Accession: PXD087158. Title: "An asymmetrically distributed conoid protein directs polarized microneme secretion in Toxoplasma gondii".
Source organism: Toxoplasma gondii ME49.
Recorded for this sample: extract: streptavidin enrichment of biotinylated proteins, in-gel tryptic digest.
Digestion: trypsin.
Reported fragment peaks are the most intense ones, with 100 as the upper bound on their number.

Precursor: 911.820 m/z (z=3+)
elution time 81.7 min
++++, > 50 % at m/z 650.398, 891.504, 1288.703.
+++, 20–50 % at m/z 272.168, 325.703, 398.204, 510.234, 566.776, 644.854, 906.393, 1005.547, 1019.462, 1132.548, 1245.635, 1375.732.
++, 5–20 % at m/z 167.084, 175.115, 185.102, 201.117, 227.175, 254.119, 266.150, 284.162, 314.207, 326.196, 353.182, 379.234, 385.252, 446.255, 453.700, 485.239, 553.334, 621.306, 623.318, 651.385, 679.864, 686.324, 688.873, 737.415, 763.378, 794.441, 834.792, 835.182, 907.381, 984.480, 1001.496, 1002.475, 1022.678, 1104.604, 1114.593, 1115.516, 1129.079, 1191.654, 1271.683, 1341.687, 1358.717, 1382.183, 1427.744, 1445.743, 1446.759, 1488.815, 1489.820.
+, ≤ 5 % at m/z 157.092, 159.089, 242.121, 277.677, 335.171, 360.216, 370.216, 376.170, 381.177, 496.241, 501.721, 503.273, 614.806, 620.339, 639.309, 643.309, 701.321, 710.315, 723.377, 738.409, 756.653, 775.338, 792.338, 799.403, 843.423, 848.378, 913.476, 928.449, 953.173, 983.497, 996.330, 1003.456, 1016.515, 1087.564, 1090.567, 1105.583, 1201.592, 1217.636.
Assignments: 272.168 = y2+, 385.252 = y3+, 650.398 = y6+, 325.703 = y6++, 794.441 = y8+, 891.504 = y9+, 446.255 = y9++, 1005.547 = y10+, 503.273 = y10++, 1104.604 = y11+, 1191.654 = y12+, 1288.703 = y13+, 644.854 = y13++, 1375.732 = y14+, 1488.815 = y15+, 376.170 = b3+, 792.338 = b9+, 906.393 = b10+, 1019.462 = b11+, 1132.548 = b12+, 1245.635 = b13+, 1358.717 = b14+, 1445.743 = b15+, 360.216 = y7-H2O++, 1271.683 = y13-NH3+, 679.864 = y14-NH3++, 1115.516 = b12-NH3+, 1341.687 = b14-NH3+, 1427.744 = b15-H2O+, 1217.636 = a13+, 227.175 = internal LL, 266.150 = internal PPA, 284.162 = internal PSV, 314.207 = internal LLS, 353.182 = internal SPPA, 379.234 = internal PPAI, 398.204 = internal PSVN, 1446.759 = b15+ isotope, 1489.820 = y15+ isotope
Ranked matches:
1. MPFASSGGGNLLLLSPSVNPGSPPAIPR | firm, 99%
Modifications: none | Explained intensity: 64% | Backbone bonds with an ion: 16 of 27 | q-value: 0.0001 | Taxon: Toxoplasma gondii | Measured neutral mass: 2732.438 Da | Order not shown by the fragments: M1-F3, A4-G9, G21-S22, P23-A25, P27-R28